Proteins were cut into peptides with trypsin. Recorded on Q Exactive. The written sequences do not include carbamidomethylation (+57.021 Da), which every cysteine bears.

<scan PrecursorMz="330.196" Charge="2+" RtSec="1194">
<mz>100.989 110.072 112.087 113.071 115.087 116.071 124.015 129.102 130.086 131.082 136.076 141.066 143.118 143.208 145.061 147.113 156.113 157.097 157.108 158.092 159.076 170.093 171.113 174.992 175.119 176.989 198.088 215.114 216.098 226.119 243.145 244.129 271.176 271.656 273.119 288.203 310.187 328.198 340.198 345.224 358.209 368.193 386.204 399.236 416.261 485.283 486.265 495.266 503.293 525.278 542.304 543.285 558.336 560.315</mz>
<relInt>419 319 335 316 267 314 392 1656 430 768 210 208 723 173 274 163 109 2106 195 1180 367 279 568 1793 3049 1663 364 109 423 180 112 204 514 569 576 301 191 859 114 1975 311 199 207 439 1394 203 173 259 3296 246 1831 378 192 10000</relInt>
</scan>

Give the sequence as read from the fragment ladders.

The precursor has m/z 330.196 and charge 2+, which gives a neutral mass of 658.377 Da.

From the C-terminus, the y series, with water plus one proton (19.018) as its origin:
y1 175.119: +156.101 = R
y2 288.203: +113.084 = L/I
y3 345.224: +57.021 = G
y4 416.261: +71.037 = A
y5 503.293: +87.032 = S
y6 560.315: +57.022 = G
Between the last y ion and the whole peptide (MH+): 99.07 = V

Starting from a proton (1.007), the b series reads from the N-terminus:
b? 157.097: +156.090 = a gap that fits R, or G + V (order open)
b? 244.129: +87.032 = S

The peptide matched here is VGSAGLR; its mass is calculated as 658.376 Da. The steps do not tell L from I, so the letters chosen there are not shown by the ladders.

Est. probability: 99%
Labelled peaks: {"y1": 175.12, "y2": 288.20, "y3": 345.22, "y4": 416.26, "y5": 503.29, "y6": 560.32, "b2": 157.10, "b3": 244.13, "y1-H2O": 157.11, "y1-NH3": 158.09, "y2-NH3": 271.18, "y3-NH3": 328.20, "y4-NH3": 399.24, "y5-H2O": 485.28, "y5-NH3": 486.27, "y5-H2O(2+)": 243.15, "y6-H2O": 542.30, "y6-NH3": 543.29, "y6-H2O(2+)": 271.66, "b3-H2O": 226.12, "a2": 129.10, "internal SA-CO": 131.08, "internal SA-H2O": 141.07, "internal GL-CO": 143.12, "internal GS": 145.06, "internal SA": 159.08, "internal GL": 171.11, "internal GSA-H2O": 198.09, "internal GSA": 216.10, "internal GSAG": 273.12, "imm(R-NH3)": 112.09}